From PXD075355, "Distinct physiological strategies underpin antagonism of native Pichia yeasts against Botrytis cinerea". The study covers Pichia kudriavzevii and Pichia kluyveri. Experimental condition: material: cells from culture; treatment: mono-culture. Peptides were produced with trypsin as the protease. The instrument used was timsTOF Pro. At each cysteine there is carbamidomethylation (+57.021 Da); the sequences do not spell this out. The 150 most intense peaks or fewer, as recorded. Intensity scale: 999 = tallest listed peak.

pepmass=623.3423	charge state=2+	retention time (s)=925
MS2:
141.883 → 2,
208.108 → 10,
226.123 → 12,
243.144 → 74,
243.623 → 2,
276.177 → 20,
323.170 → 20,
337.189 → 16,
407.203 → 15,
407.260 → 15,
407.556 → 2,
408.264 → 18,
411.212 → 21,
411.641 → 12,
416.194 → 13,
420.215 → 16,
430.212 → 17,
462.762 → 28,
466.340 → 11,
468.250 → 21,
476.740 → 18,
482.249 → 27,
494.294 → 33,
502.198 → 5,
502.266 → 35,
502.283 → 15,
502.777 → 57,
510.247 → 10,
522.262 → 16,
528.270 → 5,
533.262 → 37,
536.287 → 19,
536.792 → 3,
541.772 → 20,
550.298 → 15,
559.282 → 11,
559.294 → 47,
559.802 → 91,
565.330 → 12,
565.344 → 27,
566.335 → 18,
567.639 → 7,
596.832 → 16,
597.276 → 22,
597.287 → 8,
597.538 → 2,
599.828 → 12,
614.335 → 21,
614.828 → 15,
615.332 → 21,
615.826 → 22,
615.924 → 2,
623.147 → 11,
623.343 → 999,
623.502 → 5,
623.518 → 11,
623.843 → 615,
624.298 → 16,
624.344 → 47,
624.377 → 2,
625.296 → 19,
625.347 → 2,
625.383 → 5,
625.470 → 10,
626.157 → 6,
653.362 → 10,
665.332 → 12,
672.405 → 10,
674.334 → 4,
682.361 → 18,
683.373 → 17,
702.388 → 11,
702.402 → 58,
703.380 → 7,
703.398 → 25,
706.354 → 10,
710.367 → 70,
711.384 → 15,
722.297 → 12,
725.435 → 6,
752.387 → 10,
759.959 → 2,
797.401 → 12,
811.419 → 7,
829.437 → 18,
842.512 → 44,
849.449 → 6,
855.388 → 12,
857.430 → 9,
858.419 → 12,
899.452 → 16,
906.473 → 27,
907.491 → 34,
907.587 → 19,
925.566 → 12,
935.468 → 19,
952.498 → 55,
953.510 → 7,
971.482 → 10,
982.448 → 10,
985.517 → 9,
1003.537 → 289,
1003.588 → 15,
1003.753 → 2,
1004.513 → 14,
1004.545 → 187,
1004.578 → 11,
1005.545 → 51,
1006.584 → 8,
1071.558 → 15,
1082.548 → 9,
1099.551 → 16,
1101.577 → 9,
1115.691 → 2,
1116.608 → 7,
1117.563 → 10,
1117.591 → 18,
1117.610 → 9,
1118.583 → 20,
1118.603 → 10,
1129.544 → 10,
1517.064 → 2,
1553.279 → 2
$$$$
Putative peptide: KNPGFHASLFK
Confidence in the match: very strong
Molecular formula: C59H88N16O14
Error: +2.8 ppm
Intensity explained: 22%
Bonds covered: 10 of 10
Precursor neutral mass: 1244.670 Da
Stretches of unproven order: none
Peak labels:
226.123	b2-NH3
243.144	b2
323.170	b3-NH3
407.260	y3
411.212	b8-H2O++
416.194	internal-NPGF
420.215	b8++
494.294	y4
502.266	y9++
510.247	internal-PGFHA
541.772	b10-NH3++
550.298	b10++
559.294	y10++
565.330	y5
597.276	internal-PGFHAS
614.335	precursor-H2O++
614.828	precursor-NH3++
615.332	precursor-NH3++ 13C
702.388	y6
752.387	b7
849.449	y7
906.473	y8
935.468	b9-NH3
952.498	b9
985.517	y9-H2O
1003.537	y9
1082.548	b10-NH3
1099.551	b10
1117.591	y10
1118.603	y10 13C